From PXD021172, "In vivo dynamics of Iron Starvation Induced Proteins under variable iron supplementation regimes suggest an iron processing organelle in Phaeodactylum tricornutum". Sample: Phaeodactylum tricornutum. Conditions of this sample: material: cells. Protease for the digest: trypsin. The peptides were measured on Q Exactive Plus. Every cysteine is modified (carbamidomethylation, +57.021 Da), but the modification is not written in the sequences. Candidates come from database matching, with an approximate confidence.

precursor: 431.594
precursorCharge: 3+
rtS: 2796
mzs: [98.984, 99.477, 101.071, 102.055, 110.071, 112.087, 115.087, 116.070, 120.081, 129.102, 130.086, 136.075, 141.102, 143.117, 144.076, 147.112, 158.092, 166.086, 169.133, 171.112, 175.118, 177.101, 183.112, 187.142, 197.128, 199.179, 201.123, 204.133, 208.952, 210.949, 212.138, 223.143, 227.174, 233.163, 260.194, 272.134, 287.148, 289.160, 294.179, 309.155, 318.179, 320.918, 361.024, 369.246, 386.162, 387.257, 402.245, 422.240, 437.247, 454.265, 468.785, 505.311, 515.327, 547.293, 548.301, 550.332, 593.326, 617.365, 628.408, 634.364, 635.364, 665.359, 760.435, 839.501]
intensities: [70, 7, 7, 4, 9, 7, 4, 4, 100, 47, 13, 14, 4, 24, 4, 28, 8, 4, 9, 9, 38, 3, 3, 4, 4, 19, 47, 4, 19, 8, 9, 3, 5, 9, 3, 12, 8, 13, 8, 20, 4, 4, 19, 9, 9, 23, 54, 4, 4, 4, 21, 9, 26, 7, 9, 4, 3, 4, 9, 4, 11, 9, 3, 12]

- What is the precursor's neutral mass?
  The neutral mass is 1291.760 Da, from (m/z − 1.00728) × 3.

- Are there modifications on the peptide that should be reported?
  No, nothing to report.

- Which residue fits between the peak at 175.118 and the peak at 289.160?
  Gap of 114.042 observed, consistent with residue mass 114.043 for asparagine (N).

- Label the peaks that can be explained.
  [(112.09, "imm(R-NH3)"), (158.09, "y1-NH3"), (175.12, "y1"), (201.12, "a2"), (272.13, "y2-NH3"), (289.16, "y2"), (309.16, "internal PPN"), (402.25, "y3"), (422.24, "internal PPNL"), (437.25, "internal KPPN"), (454.27, "b4"), (468.79, "y8++"), (515.33, "y4"), (628.41, "y5"), (665.36, "b6"), (760.44, "b7-H2O"), (839.50, "y7")]

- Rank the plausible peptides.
  DLKPPNLLINR, probability 0.99

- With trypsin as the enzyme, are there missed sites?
  Zero.

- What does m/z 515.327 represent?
  The peak at m/z 515.327 is assigned to y4, which represents the last 4 residues (LINR), charge 1+.

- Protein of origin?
  Cyclin-dependent kinase 2 homolog (CDKA1, B7FYY3), residues 126 to 136.

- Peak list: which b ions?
  b4 and b6.